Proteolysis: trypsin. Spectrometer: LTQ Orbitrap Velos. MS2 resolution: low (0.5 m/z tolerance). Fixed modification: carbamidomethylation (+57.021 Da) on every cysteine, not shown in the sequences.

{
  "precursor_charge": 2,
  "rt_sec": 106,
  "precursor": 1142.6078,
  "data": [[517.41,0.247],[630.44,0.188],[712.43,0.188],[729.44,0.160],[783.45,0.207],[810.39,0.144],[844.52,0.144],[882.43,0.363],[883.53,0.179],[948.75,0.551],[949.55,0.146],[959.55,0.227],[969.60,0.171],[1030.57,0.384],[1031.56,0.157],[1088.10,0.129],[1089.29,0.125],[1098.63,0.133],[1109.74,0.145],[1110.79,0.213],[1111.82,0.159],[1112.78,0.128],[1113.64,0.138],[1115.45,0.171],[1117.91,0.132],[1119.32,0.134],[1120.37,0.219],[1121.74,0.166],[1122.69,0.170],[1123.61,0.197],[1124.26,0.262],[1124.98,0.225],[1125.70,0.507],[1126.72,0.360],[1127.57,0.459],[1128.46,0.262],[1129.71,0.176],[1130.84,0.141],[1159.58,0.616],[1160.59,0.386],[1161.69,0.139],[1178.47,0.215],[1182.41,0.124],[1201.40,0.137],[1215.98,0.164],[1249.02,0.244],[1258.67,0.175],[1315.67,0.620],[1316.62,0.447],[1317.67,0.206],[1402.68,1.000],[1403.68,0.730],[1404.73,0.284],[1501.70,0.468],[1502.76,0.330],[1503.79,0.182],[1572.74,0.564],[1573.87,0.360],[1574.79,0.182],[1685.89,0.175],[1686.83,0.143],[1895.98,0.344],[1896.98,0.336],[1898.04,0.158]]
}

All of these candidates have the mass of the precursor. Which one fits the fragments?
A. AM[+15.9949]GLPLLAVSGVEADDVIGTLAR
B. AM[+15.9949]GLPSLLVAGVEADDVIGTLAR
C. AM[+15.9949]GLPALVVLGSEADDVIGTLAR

A, sequence AM[+15.9949]GLPLLAVSGVEADDVIGTLAR.

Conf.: near certain
Annotated peaks:
mz,ion
517.41,y5
630.44,y6
712.43,b7
729.44,y7
783.45,b8
844.52,y8
882.43,b9
883.53,b9 13C
948.75,y19^2
959.55,y9
969.60,b10
1030.57,y10
1031.56,y10 13C
1125.70,b12
1126.72,b12 13C
1159.58,y11
1160.59,y11 13C
1258.67,y12
1315.67,y13
1316.62,y13 13C
1402.68,y14
1403.68,y14 13C
1501.70,y15
1502.76,y15 13C
1572.74,y16
1573.87,y16 13C
1685.89,y17
1686.83,y17 13C
1895.98,y19
1896.98,y19 13C